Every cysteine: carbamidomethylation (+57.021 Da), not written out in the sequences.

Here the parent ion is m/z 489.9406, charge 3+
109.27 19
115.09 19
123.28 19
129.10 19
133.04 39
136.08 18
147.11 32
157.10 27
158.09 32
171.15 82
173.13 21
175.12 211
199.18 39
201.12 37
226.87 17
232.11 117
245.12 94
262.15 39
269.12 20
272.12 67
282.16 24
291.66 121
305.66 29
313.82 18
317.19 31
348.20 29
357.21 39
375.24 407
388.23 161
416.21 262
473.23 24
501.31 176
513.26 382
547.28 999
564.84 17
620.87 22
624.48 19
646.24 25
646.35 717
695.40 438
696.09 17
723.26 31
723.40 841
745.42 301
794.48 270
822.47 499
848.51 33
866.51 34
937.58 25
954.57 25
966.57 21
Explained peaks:
- y1, 175.12
- y2, 262.15
- y3, 375.24
- y5, 547.28
- y6, 646.35
- y7, 745.42
- b3, 416.21
- b4, 513.26
- b5(2+), 305.66
- b6, 723.40
- b7, 822.47
- y1-NH3, 158.09
- y2-NH3, 245.12
- y4-NH3, 473.23
- a1, 133.04
- a2, 232.11
- a6, 695.40
- a7, 794.48
- internal VG-CO, 129.10
- internal VG, 157.10
- internal IS-CO, 173.13
- internal IS, 201.12
- internal VGD, 272.12
Candidate sequences: {"CVRPPIVVGDISR": 0.99}
Theoretical neutral mass: 1466.8028 Da
Share of listed intensity explained: 84%
Protein's organism: Verticillium dahliae
Measured neutral mass: 1466.800 Da

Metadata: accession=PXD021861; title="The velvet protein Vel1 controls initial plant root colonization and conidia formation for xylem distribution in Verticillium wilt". Source species: Verticillium dahliae JR2. Experimental condition: strain: JR2; material: mycelium; medium: potato dextrose medium; time: 72 h growth; extract: GFP-Trap affinity pull-down. Peptides were generated by digestion with trypsin. Instrument for these spectra: Q Exactive HF. The software merged each recognised isotope cluster into one peak at charge 1.